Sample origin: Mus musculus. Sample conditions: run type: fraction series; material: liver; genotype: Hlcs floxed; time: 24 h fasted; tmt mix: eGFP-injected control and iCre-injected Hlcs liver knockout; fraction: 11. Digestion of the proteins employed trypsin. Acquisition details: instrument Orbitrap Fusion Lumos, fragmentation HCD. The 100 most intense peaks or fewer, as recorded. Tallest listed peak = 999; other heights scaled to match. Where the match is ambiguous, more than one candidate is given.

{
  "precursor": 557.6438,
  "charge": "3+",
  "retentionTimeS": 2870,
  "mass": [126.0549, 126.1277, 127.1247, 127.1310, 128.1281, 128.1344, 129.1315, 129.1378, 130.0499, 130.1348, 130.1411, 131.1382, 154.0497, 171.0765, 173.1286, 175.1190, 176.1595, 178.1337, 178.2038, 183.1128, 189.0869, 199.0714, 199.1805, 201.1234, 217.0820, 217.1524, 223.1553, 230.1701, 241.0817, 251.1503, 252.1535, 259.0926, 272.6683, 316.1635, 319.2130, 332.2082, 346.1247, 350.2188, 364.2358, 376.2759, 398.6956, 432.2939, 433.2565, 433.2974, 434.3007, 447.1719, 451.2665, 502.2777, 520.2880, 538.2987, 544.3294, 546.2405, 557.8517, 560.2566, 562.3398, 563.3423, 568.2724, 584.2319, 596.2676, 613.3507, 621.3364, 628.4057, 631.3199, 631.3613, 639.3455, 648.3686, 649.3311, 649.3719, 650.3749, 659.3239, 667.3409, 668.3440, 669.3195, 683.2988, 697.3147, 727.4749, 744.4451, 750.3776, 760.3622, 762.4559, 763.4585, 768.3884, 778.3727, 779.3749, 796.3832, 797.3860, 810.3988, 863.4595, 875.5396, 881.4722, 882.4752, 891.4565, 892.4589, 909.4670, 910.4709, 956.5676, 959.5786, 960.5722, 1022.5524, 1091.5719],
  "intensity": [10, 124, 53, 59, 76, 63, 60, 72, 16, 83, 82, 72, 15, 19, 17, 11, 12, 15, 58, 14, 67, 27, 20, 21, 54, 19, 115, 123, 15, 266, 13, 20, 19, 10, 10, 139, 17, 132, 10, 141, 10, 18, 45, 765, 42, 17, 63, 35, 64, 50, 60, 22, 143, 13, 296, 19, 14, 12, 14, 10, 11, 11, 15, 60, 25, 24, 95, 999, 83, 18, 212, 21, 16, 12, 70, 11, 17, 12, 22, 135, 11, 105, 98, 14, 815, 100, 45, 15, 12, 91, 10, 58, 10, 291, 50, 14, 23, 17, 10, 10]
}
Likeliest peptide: HLVTSEELISEGK[TMT6plex]
Chance of being right: 99%
Chemical formula: C70[13C]4H124N17[15N]O25
Monoisotopic mass: 1669.9090 Da
Precursor mass error: +0.4 ppm
Measured neutral mass: 1669.910 Da
Annotated peaks: [(649.37, "y4"), (796.38, "b7"), (433.30, "y2"), (562.34, "y3"), (909.47, "b8"), (251.15, "b2"), (667.34, "b6"), (376.28, "y1"), (332.21, "b3-H2O"), (762.46, "y5"), (350.22, "b3"), (126.13, "reporter ion"), (230.17, "tag ion"), (223.16, "a2"), (768.39, "a7"), (797.39, "b7 M+1"), (778.37, "b7-H2O"), (649.33, "b6-H2O"), (881.47, "a8"), (650.37, "y4 M+1"), (130.13, "reporter ion"), (130.14, "reporter ion"), (128.13, "reporter ion"), (129.14, "reporter ion"), (131.14, "reporter ion"), (189.09, "int(TS)"), (520.29, "b5-H2O"), (451.27, "b4"), (128.13, "reporter ion"), (631.36, "y4-H2O"), (544.33, "y3-H2O"), (129.13, "reporter ion"), (127.13, "reporter ion"), (891.46, "b8-H2O"), (217.08, "int(SE)"), (127.12, "reporter ion"), (910.47, "b8 M+1"), (538.30, "b5"), (433.26, "b4-H2O"), (434.30, "y2 M+1"), (199.07, "int(SE-H2O)"), (639.35, "a6"), (201.12, "int(VT)"), (668.34, "b6 M+1"), (259.09, "int(EE)"), (272.67, "y3-H2O 2+"), (217.15, "y2 2+"), (563.34, "y3 M+1"), (171.08, "int(TS-H2O)"), (173.13, "int(VT-CO)"), (346.12, "int(SEE)"), (447.17, "int(TSEE)"), (744.45, "y5-H2O"), (241.08, "int(EE-H2O)"), (183.11, "int(VT-H2O)"), (779.37, "b7-H2O M+1"), (252.15, "b2 M+1"), (875.54, "y6"), (763.46, "y5 M+1"), (882.48, "a8 M+1"), (892.46, "b8-H2O M+1"), (1091.57, "b10-H2O"), (1022.55, "b9"), (398.70, "b7 2+")]